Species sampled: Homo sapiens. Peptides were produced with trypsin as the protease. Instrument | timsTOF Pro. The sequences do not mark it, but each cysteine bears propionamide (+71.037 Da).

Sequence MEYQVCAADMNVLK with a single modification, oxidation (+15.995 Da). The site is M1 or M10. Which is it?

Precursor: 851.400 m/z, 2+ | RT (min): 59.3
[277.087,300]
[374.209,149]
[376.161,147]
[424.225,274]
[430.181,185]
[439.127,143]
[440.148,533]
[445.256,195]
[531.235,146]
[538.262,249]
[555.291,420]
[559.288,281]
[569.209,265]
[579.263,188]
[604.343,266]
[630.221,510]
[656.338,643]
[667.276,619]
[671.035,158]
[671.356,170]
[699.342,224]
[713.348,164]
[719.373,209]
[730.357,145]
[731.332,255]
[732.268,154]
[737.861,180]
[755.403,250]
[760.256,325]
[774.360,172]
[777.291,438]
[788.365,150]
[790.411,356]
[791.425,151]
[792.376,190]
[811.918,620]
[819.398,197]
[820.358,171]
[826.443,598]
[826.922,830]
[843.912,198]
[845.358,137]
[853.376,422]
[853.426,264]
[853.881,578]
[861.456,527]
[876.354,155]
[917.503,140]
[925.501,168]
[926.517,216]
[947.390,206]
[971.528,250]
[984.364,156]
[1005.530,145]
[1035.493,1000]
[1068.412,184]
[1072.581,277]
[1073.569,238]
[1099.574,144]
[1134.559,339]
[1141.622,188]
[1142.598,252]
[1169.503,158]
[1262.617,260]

Supporting ion data: b3 at 440.148, b5 at 667.276 and y9 at 1035.493. Fit: M1, not M10. The location is M1: M(+15.99)EYQVCAADMNVLK.

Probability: 0.90
Labelled peaks: 1035.493 -> y9; 667.276 -> b5; 440.148 -> b3; 861.456 -> y8; 790.411 -> y7; 1134.559 -> y10; 277.087 -> b2; 604.343 -> y5; 1262.617 -> y11; 719.373 -> y6; 713.348 -> y12++